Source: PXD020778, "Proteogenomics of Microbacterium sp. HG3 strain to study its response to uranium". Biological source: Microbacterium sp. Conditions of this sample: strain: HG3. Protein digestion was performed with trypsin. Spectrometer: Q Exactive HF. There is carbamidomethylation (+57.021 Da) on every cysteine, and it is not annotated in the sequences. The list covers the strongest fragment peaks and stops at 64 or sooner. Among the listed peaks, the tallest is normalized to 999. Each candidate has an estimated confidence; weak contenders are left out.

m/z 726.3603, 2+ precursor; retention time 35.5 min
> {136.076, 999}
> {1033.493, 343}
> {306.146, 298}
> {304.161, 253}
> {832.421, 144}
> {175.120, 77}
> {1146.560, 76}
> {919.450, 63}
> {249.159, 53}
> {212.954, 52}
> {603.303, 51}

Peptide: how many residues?
13 residues.

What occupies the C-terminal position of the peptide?
Arginine (R)

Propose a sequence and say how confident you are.
AAYLNSTQAIDER, probability 0.99

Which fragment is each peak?
| m/z | ion |
|---|---|
| 136.076 | immonium Y |
| 175.120 | y1 |
| 304.161 | y2 |
| 306.146 | b3 |
| 603.303 | y5 |
| 832.421 | y7 |
| 919.450 | y8 |
| 1033.493 | y9 |
| 1146.560 | y10 |

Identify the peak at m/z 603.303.
m/z 603.303 is labelled y5, which refers to the last 5 residues (AIDER), charge 1+.